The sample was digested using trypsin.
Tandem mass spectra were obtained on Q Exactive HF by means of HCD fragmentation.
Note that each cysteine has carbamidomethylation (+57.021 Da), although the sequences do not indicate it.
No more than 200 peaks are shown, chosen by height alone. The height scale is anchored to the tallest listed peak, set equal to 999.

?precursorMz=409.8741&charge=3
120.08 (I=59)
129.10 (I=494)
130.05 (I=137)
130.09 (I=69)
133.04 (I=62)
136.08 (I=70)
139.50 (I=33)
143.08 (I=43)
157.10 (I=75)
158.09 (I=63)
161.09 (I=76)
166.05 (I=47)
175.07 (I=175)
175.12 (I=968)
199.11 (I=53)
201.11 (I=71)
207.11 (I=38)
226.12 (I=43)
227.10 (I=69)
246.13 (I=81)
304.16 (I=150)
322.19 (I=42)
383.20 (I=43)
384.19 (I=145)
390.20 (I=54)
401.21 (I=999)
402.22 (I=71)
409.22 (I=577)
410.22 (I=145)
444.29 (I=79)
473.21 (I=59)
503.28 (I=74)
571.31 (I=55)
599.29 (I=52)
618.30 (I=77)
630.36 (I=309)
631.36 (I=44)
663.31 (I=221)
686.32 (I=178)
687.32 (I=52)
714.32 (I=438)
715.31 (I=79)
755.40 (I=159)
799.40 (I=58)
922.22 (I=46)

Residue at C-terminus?
R (arginine).

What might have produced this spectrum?
1) DSNRPSGIPER: secure

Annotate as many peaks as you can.
y1 = 175.12; y2 = 304.16; y3 = 401.21; y3++ = 201.11; y5 = 571.31; y7 = 755.40; b4 = 473.21; b7 = 714.32; y1-NH3 = 158.09; y3-H2O = 383.20; y3-NH3 = 384.19; a2 = 175.07; a7 = 686.32; int(PE-CO) = 199.11; int(PE) = 227.10; y3 isotope = 402.22; a7 isotope = 687.32

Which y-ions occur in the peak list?
y1, y2, y3, y5 and y7.

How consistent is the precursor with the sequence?
m/z calculated: 409.8741. Resulting error: +0.1 ppm.

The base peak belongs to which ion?
The peak at m/z 401.21 comes from y3, that is, the last 3 residues (PER), charge 1+.

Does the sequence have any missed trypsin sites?
None present.